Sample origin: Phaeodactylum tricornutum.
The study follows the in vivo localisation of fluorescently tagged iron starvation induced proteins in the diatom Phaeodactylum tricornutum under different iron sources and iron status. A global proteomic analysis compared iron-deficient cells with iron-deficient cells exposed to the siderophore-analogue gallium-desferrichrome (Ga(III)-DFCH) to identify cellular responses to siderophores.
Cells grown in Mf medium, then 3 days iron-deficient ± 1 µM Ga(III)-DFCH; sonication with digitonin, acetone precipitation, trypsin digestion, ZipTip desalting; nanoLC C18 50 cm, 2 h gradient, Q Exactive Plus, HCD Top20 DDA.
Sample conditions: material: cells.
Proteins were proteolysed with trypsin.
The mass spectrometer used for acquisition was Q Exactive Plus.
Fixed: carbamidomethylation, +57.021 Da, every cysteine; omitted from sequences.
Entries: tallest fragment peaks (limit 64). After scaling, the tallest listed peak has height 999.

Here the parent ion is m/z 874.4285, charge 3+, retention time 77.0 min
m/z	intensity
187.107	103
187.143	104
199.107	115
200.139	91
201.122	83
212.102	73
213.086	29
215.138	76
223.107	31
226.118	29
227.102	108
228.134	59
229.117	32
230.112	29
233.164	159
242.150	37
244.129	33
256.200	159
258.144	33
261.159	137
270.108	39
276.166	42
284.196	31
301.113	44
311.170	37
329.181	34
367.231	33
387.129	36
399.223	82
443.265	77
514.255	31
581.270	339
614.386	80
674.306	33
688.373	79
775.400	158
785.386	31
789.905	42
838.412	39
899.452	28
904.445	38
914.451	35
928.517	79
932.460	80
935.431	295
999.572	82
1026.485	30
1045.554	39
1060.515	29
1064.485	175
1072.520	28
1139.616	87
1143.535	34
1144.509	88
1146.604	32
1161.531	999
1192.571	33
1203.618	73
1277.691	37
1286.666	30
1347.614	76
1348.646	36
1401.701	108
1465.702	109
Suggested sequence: LFLSLQDDLGTAWPECSNNALTR (prob. 99%)
PTMs: only the fixed ones; Precursor mass error: +1.7 ppm; Explained intensity: 67%; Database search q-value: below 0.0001; Observed mass: 2620.264 Da; Order taken from the database: L1-F2, L3-D8, G10-T11, N18-L21, T22-R23
Peak labels: internal LT-CO at 187.143, internal PE-CO at 199.107, internal LS at 201.122, internal GTA-H2O at 212.102, internal LT at 215.138, internal PE at 227.102, internal DL at 229.117, internal GTA at 230.112, a2 at 233.164, internal LQ at 242.150, b2 at 261.159, y2 at 276.166, internal SLQ-H2O at 311.170, internal SLQ at 329.181, internal PEC at 387.129, b4-H2O at 443.265, y10 2+ at 581.270, y11 2+ at 674.306, y6 at 688.373, y7 at 775.400, b8-H2O at 914.451, b8 at 932.460, y8 at 935.431, b9 at 1045.554, y9 at 1064.485, y10-H2O at 1143.535, y10-NH3 at 1144.509, y10 at 1161.531, b11 at 1203.618, y11 at 1347.614